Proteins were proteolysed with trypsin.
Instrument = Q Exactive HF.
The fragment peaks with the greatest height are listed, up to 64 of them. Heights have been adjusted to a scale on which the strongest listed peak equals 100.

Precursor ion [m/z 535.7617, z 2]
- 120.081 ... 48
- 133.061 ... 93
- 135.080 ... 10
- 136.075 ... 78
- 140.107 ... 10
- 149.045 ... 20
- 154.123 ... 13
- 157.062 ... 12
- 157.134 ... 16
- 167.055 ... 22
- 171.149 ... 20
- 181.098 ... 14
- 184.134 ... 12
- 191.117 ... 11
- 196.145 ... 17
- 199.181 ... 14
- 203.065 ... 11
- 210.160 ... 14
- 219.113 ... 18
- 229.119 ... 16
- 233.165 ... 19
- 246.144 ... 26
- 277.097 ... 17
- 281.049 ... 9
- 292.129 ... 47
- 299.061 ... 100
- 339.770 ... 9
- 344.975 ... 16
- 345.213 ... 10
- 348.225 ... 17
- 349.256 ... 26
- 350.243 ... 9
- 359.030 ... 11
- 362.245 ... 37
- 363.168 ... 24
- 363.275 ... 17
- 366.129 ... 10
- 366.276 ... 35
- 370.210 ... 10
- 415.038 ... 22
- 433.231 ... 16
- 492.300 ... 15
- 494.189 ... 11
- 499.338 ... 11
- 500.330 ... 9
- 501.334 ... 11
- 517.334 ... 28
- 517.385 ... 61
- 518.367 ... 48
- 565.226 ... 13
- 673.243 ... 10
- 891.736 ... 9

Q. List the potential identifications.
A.
  SDYQAFILN (prob. 99%)

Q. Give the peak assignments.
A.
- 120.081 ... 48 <imm F>
- 133.061 ... 93 <y1>
- 135.080 ... 10 <none>
- 136.075 ... 78 <imm Y>
- 140.107 ... 10 <none>
- 149.045 ... 20 <none>
- 154.123 ... 13 <none>
- 157.062 ... 12 <none>
- 157.134 ... 16 <none>
- 167.055 ... 22 <none>
- 171.149 ... 20 <none>
- 181.098 ... 14 <none>
- 184.134 ... 12 <none>
- 191.117 ... 11 <none>
- 196.145 ... 17 <none>
- 199.181 ... 14 <none>
- 203.065 ... 11 <b2>
- 210.160 ... 14 <none>
- 219.113 ... 18 <none>
- 229.119 ... 16 <y2-NH3>
- 233.165 ... 19 <none>
- 246.144 ... 26 <y2>
- 277.097 ... 17 <none>
- 281.049 ... 9 <none>
- 292.129 ... 47 <none>
- 299.061 ... 100 <none>
- 339.770 ... 9 <none>
- 344.975 ... 16 <none>
- 345.213 ... 10 <none>
- 348.225 ... 17 <none>
- 349.256 ... 26 <none>
- 350.243 ... 9 <none>
- 359.030 ... 11 <none>
- 362.245 ... 37 <none>
- 363.168 ... 24 <YQA internal>
- 363.275 ... 17 <none>
- 366.129 ... 10 <b3>
- 366.276 ... 35 <none>
- 370.210 ... 10 <none>
- 415.038 ... 22 <none>
- 433.231 ... 16 <none>
- 492.300 ... 15 <none>
- 494.189 ... 11 <b4>
- 499.338 ... 11 <none>
- 500.330 ... 9 <none>
- 501.334 ... 11 <none>
- 517.334 ... 28 <none>
- 517.385 ... 61 <none>
- 518.367 ... 48 <none>
- 565.226 ... 13 <b5>
- 673.243 ... 10 <none>
- 891.736 ... 9 <none>

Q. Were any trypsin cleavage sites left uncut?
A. No.

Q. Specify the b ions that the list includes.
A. b2, b3, b4 and b5.

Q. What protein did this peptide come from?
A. Probable leucine aminopeptidase 2 (lap2, Q4WFX9, Aspergillus fumigatus), residues 384 to 392.